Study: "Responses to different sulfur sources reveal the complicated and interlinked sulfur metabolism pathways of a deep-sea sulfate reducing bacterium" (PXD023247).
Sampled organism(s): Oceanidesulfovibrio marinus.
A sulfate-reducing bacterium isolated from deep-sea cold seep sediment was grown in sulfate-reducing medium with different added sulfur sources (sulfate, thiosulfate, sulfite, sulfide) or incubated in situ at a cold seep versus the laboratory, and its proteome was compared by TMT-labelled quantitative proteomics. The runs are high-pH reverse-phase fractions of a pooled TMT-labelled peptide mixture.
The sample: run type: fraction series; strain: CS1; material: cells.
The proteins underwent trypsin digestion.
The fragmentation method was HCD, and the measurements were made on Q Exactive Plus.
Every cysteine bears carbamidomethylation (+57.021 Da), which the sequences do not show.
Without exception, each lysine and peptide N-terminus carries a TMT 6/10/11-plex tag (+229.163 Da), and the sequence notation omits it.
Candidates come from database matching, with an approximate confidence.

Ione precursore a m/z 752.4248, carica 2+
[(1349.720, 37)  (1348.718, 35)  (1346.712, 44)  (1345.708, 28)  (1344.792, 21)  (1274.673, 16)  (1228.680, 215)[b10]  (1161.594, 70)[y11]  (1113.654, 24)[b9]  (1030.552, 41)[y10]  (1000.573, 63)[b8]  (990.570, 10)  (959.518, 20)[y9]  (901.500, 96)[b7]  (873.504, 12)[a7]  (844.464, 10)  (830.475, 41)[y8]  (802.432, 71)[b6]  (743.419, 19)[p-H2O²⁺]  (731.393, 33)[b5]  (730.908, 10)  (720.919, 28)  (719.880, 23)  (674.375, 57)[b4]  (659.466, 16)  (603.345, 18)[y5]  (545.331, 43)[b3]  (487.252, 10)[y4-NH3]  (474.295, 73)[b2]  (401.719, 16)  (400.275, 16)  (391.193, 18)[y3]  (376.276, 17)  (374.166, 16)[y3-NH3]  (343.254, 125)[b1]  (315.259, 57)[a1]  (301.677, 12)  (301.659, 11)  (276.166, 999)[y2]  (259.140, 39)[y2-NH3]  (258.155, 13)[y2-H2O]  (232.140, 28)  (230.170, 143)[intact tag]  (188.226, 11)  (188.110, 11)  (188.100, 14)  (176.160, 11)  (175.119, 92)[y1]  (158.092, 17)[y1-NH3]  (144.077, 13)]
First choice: LMAEGAVVIDTR
How sure: confident
Other candidates: none
PTMs: only the fixed ones
Chemical formula: C62[13C]4H115N16[15N]O20S
Error: +1.4 ppm
Measured neutral mass: 1502.835 Da
Order not fixed by the main ion series: none